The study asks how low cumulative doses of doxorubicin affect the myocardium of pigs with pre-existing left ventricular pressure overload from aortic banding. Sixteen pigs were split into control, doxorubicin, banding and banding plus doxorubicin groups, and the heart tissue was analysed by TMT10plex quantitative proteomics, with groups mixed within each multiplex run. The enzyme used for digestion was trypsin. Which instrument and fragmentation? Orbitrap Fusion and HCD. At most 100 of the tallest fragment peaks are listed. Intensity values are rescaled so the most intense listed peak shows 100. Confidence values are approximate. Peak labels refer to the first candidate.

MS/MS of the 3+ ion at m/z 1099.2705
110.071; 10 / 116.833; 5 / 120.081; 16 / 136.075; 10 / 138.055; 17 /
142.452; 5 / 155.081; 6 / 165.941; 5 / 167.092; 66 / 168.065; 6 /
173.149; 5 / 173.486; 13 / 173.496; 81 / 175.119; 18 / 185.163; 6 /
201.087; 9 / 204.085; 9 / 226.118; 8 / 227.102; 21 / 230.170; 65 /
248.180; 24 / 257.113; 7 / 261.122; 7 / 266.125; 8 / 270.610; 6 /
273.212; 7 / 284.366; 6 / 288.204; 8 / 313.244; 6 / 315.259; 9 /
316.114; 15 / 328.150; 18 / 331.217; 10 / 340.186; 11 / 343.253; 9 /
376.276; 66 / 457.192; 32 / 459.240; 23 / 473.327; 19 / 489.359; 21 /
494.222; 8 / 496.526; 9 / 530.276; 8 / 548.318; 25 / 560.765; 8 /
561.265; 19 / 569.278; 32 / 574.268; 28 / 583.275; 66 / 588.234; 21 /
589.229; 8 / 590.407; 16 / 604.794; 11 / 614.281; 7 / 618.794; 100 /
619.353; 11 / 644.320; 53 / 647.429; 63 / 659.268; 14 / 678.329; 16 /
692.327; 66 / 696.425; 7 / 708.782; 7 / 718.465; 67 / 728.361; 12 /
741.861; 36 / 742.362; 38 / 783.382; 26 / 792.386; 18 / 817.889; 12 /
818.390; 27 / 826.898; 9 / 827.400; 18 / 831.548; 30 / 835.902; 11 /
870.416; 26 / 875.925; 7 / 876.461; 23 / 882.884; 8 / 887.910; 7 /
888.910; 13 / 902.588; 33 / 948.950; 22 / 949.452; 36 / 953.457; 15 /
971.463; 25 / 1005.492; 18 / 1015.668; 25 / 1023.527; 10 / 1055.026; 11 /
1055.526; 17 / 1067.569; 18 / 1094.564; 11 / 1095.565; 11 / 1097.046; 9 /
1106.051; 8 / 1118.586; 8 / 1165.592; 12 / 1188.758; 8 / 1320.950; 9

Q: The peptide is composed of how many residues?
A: Residues: 27.

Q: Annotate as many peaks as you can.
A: 376.276 y1 +K[TMT6plex], 489.359 y2 +L, 590.407 y3 +T, 647.429 y4 +G, 718.465 y5 +A, 831.548 y6 +I, 902.588 y7 +A, 1015.668 y8 +L, 459.240 b2 +[TMT6plex]-ND, 530.276 b3 +A, 644.320 b4 +N, 870.416 b6 +PE, 971.463 b7 +T, 583.275 b8(2+) +H[Carbamidomethyl], 618.794 b9(2+) +A, 692.327 b10(2+) +F, 741.861 b11(2+) +V, 792.386 b12(2+) +T, 835.902 b13(2+) +S, 948.950 b15(2+) +PE, 1005.492 b16(2+) +I, 1055.026 b17(2+) +V, 953.457 b7-H2O, 574.268 b8-H2O(2+), 783.382 b12-H2O(2+), 826.898 b13-H2O(2+), 1097.046 b18-NH3(2+), 227.102 internal PE, 266.125 internal H[Carbamidomethyl]A, 328.150 internal PET, 340.186 internal PEI, 110.071 H immonium, 120.081 F immonium, 230.170 intact tag, 742.362 b11(2+) iso1, 827.400 b13-H2O(2+) iso1, 949.452 b15(2+) iso1, 1055.526 b17(2+) iso1

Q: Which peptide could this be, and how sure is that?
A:
  [TMT6plex]-NDANPETH[Carbamidomethyl]AFVTSPEIVTALAIAGTLK[TMT6plex] (0.90)

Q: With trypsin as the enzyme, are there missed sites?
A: The peptide contains none.

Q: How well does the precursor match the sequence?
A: +0.9 ppm, based on a calculated m/z of 1099.2695.